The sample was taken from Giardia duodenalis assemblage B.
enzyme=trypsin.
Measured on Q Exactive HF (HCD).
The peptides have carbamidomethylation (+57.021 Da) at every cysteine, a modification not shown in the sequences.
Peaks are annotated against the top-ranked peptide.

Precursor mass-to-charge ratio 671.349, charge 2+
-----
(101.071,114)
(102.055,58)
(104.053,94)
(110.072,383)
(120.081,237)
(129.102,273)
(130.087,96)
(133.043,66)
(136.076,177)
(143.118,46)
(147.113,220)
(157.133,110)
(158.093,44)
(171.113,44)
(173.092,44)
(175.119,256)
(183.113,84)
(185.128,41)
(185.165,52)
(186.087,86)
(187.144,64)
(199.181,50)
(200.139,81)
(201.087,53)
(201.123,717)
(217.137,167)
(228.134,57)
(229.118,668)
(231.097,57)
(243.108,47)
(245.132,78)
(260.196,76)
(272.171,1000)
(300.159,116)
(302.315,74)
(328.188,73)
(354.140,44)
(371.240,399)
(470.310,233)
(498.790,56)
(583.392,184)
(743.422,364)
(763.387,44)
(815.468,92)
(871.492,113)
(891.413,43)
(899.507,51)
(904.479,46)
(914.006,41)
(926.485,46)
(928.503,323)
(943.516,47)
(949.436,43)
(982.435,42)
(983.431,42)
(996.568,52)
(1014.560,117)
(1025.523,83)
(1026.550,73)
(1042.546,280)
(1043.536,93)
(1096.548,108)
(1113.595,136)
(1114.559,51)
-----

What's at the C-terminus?
Arginine, i.e. R.

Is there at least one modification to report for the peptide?
No modifications to list.

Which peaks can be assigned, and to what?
{"y2": 272.171, "a2": 201.123, "b2": 229.118, "y3": 371.240, "y6": 743.422, "y8": 928.503, "y9": 1042.546, "y1": 175.119, "y4": 470.310, "y5": 583.392, "b3": 300.159, "Imm-Q": 101.071, "internal LA-CO": 157.133, "y10-NH3": 1096.548, "internal AN": 186.087, "y9-NH3": 1025.523, "Imm-C(cam)": 133.043, "internal ANG": 243.108, "y1-NH3": 158.093, "internal LA": 185.128}

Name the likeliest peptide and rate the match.
DLANGQCIVVPR (99%)

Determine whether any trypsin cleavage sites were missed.
Zero.